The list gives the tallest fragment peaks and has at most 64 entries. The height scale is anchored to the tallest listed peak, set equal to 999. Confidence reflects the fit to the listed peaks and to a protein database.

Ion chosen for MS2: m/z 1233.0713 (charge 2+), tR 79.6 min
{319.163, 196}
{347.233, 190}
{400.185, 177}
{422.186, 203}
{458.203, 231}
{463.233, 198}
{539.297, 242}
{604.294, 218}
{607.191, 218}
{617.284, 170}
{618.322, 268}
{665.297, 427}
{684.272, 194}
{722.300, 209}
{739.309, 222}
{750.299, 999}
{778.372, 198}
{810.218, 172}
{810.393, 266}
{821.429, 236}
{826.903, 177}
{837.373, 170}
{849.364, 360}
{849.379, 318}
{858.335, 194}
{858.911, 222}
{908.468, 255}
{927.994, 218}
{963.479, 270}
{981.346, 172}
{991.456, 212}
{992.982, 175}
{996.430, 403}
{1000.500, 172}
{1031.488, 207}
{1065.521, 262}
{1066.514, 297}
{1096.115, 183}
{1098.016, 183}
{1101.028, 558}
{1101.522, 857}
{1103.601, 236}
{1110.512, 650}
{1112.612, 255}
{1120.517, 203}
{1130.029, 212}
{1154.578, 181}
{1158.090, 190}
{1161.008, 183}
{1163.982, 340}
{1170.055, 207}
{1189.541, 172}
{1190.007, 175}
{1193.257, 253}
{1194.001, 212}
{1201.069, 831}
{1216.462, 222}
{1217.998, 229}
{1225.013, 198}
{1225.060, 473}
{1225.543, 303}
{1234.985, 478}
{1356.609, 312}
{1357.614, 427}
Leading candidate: C[Trioxidation]LAAEDVVFIGPDTHAIQAM[Oxidation]GDK, 40%
Neutral mass: 2464.128 Da
Ions assigned:
750.299 b_7
1101.522 y_21²⁺ M+1
1201.069 parent-CH4SO²⁺
1101.028 y_21²⁺
665.297 y_6
1357.614 y_13 M+1
996.430 b_9
849.364 b_8
1356.609 y_13
1065.521 y_20²⁺
991.456 b_19-H2O²⁺
722.300 a_7
778.372 y_7
319.163 y_3

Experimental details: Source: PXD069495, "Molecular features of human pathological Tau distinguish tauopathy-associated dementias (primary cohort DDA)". Species of origin: Homo sapiens. The sample: material: cerebral cortex; clinical group: chronic traumatic encephalopathy; extract: sarkosyl-insoluble fraction. Protein cleavage by trypsin. Data were collected on timsTOF Pro.